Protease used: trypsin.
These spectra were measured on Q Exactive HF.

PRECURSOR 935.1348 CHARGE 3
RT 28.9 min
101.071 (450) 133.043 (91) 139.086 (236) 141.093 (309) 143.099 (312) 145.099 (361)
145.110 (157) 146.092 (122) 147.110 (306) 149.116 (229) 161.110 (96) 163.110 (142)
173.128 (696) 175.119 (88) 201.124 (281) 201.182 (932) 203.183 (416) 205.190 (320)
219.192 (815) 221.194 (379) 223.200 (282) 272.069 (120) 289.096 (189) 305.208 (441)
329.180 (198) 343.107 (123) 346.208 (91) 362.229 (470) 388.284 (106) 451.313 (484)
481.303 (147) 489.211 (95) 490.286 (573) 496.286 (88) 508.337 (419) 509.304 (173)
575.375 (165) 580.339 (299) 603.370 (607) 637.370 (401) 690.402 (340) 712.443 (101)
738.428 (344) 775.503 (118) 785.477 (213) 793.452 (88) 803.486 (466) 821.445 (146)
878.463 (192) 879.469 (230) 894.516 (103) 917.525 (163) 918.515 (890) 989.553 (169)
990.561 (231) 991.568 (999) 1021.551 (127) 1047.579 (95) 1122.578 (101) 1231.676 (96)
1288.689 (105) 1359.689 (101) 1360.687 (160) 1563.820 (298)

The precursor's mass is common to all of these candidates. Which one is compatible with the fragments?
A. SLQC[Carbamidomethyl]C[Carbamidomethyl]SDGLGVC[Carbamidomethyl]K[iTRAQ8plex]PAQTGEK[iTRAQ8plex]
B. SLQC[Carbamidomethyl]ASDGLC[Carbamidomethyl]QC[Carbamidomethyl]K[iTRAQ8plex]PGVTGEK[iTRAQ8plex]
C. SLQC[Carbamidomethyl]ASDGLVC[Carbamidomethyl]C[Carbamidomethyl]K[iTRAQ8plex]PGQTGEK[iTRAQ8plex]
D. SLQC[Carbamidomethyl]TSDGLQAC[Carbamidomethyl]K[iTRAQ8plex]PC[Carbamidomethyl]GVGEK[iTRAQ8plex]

The peptide is SLQC[Carbamidomethyl]ASDGLC[Carbamidomethyl]QC[Carbamidomethyl]K[iTRAQ8plex]PGVTGEK[iTRAQ8plex] (B). Per candidate, the matched b and y ions number 6 for A, 11 for B, 8 for C and 5 for D.

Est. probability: 0.98
Peak identities:
imm(Q)	101.071
imm(C(cam))	133.043
a2	173.128
b2	201.124
b3	329.180
y1	451.313
b4	489.211
y7^2+	496.286
y8^2+	712.443
y4	738.428
y6	894.516
y7	991.568
y13^2+	1021.551
y15^2+	1122.578